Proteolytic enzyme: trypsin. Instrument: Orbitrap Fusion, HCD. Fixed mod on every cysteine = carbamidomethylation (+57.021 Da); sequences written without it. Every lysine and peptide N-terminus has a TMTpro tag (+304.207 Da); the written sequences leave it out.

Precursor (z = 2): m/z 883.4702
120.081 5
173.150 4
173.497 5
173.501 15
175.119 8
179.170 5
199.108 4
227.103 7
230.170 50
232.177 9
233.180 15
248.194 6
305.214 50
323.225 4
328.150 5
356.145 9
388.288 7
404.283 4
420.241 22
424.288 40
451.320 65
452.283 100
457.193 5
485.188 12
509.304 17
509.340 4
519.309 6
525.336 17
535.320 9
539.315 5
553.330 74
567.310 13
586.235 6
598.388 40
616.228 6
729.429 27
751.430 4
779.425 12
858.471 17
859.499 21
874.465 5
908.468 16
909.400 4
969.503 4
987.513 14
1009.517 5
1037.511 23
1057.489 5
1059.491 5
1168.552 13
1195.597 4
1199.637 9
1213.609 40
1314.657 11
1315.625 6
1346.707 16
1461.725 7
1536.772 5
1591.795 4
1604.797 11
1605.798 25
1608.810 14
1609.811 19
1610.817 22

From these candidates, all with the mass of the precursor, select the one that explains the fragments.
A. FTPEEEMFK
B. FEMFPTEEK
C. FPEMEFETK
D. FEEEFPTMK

Which one? A, FTPEEEMFK.

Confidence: very strong
Peaks accounted for: 451.32 is y1; 598.39 is y2; 729.43 is y3; 858.47 is y4; 987.51 is y5; 1213.61 is y7; 1314.66 is y8; 452.28 is b1; 553.33 is b2; 779.43 is b4; 908.47 is b5; 1037.51 is b6; 1168.55 is b7; 1315.63 is b8; 969.50 is y5-H2O; 1195.60 is y7-H2O; 535.32 is b2-H2O; 424.29 is a1; 525.34 is a2; 751.43 is a4; 1009.52 is a6; 874.47 is precursor-H2O^2+; 199.11 is internal-TP; 227.10 is internal-PE; 328.15 is internal-TPE; 356.15 is internal-PEE; 457.19 is internal-TPEE; 485.19 is internal-PEEE; 616.23 is internal-PEEEM; 120.08 is immonium F; 305.21 is tag ion